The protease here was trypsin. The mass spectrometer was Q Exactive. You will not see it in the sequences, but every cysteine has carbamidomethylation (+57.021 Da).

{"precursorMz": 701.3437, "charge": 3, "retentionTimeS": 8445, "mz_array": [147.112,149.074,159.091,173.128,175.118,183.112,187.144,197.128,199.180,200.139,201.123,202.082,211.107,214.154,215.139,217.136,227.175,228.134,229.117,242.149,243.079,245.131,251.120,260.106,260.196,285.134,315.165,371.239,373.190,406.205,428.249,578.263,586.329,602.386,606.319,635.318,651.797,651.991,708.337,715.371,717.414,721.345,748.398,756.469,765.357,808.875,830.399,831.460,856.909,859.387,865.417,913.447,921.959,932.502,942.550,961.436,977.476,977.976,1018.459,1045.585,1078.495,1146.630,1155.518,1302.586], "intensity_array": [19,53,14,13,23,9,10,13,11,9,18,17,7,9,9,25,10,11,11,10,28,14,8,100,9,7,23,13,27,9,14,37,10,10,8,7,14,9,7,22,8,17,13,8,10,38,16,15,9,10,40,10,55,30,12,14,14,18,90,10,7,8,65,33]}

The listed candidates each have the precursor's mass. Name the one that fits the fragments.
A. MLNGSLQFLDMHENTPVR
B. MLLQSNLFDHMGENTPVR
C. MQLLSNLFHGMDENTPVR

Answer: C, MQLLSNLFHGMDENTPVR. b and y ions matched in the spectrum: 5 for A, 12 for B and 18 for C.

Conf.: firm
Peak annotations: b2 (260.106); y9 (1018.459); y10 (1155.518); y16^2 (921.959); y15^2 (865.417); y14^2 (808.875); y10^2 (578.263); y11 (1302.586); b2-NH3 (243.079); b3 (373.190); y1 (175.118); internal LSN (315.165); y6 (715.371); y17-NH3^2 isotope (977.976); internal LS (201.123); internal SN (202.082); y7 (830.399); y8 (961.436); internal LLSN (428.249); y11^2 (651.797); y17-NH3^2 (977.476); internal PV (197.128); internal LS-CO (173.128); y3 (371.239); internal LL-CO (199.180); y4-NH3^2 (228.134); y13^2 (765.357); y5 (586.329); y16-NH3^2 (913.447); internal QL (242.149); internal LL (227.175); y15-NH3^2 (856.909); internal LS-H2O (183.112); internal QL-CO (214.154); y12^2 (708.337); internal FH (285.134)
Further peaks fit a co-eluting peptide: MLVDDIGDVTITNDGATILK (3+, m/z 702.04): y1 (147.112); b2 (245.131); y2 (260.196); y6 (602.386); y7 (717.414); y8 (831.460); b8 (859.387); y9 (932.502); y10 (1045.585); y11 (1146.630)